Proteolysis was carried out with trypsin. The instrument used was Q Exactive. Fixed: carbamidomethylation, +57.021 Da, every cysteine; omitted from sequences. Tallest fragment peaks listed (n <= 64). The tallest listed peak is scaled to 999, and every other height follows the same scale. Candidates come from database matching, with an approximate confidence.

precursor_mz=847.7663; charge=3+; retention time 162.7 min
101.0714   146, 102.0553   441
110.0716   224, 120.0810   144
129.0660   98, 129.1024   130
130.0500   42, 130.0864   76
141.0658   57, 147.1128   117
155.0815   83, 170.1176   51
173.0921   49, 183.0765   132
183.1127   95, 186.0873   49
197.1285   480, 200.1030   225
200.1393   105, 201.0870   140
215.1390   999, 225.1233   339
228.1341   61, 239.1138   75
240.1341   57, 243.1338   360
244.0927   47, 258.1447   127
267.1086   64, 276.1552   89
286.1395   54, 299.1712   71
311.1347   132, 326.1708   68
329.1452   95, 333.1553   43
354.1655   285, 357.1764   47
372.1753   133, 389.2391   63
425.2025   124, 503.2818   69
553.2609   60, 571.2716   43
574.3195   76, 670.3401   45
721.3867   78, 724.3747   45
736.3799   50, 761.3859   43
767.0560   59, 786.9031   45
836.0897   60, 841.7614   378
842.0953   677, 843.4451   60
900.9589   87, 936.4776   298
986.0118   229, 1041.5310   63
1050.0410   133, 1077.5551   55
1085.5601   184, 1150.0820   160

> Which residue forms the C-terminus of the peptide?
Residue: lysine (K).

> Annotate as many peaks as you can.
y1 at 147.11, y2 at 276.16, y3 at 389.24, y4 at 503.28, y5 at 574.32, y6 at 721.39, y9 at 1077.56, y12^2+ at 736.38, y13^2+ at 786.90, y14^2+ at 843.45, y15^2+ at 900.96, y16^2+ at 936.48, y17^2+ at 986.01, y18^2+ at 1050.04, y19^2+ at 1085.56, y20^2+ at 1150.08, y20^3+ at 767.06, b2 at 243.13, b3 at 372.18, b5 at 571.27, b6 at 670.34, y1-H2O at 129.10, y1-NH3 at 130.09, y2-H2O at 258.14, y18-NH3^2+ at 1041.53, b2-H2O at 225.12, b3-H2O at 354.17, b4-H2O at 425.20, b5-H2O at 553.26, a1 at 102.06, a2 at 215.14, prec-H2O^3+ at 841.76, prec-NH3^3+ at 842.10, EA-CO internal at 173.09, EA-H2O internal at 183.08, AN internal at 186.09, AQ internal at 200.10, QV-CO internal at 200.14, EA internal at 201.09, QV internal at 228.13, TH internal at 239.11, DQ internal at 244.09, HE internal at 267.11, VAD internal at 286.14, AQV internal at 299.17, EAQ-H2O internal at 311.13, EAQ internal at 329.15, FAN internal at 333.16, DQL internal at 357.18, Q immonium at 101.07, H immonium at 110.07, F immonium at 120.08

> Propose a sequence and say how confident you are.
ELEAQVADLTHEKDQLFANLEK, probability 0.99